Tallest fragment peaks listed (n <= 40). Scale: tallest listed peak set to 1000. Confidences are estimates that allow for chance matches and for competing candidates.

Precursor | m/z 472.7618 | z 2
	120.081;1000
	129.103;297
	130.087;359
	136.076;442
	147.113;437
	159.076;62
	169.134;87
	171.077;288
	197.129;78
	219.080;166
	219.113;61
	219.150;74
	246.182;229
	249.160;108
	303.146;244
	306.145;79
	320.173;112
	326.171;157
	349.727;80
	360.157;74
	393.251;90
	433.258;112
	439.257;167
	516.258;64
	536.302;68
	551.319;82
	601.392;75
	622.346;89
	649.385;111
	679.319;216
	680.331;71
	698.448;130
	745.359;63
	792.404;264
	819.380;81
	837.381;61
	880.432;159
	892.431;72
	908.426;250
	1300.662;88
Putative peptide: DMPVELIK 0.90
Calculated monoisotopic mass: 943.5049 Da
Share of listed intensity explained: 23%
Cleavages seen: 3 of 7
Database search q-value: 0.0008
Precursor neutral mass: 943.509 Da
Stretches of unproven order: D1-M2, V4-I7
Peaks accounted for: 129.103 (y1-18); 130.087 (y1-17); 147.113 (y1); 219.080 (a2); 349.727 (y6(2+)); 601.392 (y5); 698.448 (y6)
Another precursor seems to contribute: LYRPFDASAFVK, charge 3, m/z 471.92; its peaks: 246.182 (y2); 393.251 (y3); 433.258 (b3); 551.319 (y5); 792.404 (b6); 1300.662 (y11)

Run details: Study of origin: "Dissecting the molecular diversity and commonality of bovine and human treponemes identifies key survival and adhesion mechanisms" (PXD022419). Sample details: material: cell pellet. The digestion used trypsin. The instrument was Q Exactive.